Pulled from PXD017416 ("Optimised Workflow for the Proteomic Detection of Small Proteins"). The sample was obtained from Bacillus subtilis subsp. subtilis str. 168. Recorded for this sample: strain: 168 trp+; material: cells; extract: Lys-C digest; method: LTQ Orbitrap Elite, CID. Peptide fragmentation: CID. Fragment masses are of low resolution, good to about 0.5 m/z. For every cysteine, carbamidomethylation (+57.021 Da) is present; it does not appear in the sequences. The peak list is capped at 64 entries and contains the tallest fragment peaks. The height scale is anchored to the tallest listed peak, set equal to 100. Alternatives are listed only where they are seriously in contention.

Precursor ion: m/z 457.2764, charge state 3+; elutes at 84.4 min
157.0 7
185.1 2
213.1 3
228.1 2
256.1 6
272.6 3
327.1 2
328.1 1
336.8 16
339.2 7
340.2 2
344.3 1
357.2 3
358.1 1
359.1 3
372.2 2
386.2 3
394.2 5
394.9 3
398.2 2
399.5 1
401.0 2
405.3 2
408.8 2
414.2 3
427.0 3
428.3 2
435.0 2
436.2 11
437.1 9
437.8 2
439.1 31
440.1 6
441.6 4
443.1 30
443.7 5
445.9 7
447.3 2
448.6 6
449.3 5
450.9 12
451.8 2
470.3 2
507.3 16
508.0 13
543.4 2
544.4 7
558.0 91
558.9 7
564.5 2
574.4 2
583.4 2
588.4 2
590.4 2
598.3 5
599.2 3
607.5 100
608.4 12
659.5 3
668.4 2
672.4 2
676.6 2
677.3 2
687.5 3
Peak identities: y5 = 544.4, y6^2 = 336.8, y7^2 = 394.2, y8^2 = 450.9, y9^2 = 507.3, y10^2 = 558.0, y11^2 = 607.5, b1 = 157.0, b2 = 256.1, b3 = 357.2, b4 = 470.3, b5 = 583.4, b3-18 = 339.2
Interpretation: [Carbamyl]-IVTLLDKPSGRK
Confidence in the match: good, 85%
Other possibilities: something unlisted - speculative, 15%
Calculated mass: 1368.8089 Da
Explained intensity: 55%
Precursor neutral mass: 1368.807 Da